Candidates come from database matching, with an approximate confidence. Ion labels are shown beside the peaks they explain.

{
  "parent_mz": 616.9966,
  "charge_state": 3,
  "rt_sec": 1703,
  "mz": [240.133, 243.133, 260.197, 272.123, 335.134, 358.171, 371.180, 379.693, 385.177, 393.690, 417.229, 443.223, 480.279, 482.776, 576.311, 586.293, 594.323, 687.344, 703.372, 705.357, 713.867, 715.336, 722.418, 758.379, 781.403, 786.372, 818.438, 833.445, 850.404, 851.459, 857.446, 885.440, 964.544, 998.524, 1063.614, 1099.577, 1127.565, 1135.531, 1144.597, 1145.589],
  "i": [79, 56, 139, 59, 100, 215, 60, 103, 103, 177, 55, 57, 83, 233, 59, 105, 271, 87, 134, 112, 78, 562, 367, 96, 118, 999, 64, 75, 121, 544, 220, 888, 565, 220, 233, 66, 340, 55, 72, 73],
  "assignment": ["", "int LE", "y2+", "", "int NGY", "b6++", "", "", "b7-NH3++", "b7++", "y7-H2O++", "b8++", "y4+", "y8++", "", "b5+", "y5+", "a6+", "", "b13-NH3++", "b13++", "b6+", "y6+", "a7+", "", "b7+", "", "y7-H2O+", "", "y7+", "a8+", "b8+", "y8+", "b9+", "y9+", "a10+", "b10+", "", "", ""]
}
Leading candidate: TDRVNEAVLEKNGYLK (near certain, 99%)
Mods: none | Molecular formula: C80H133N23O27 | Theoretical neutral mass: 1847.9741 Da | Share of listed intensity explained: 88% | Backbone bonds with an ion: 10 of 15 | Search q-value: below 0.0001 | Protein: GldJ (gldJ, A5FJM9)
Probably mixed in: VDGLM(ox)ANLNSGK (2+, m/z 617.81): 272.123 -> b3+, 703.372 -> y7+, 850.404 -> y8+, 1135.531 -> y11+

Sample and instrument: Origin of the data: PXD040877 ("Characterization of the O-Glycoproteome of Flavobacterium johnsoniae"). Organism(s): Flavobacterium johnsoniae UW101. Sample details: strain: UW101; extract: SDS-PAGE gel bands, trypsin digest. For digestion, trypsin was used. The spectra were recorded on Orbitrap Fusion Lumos.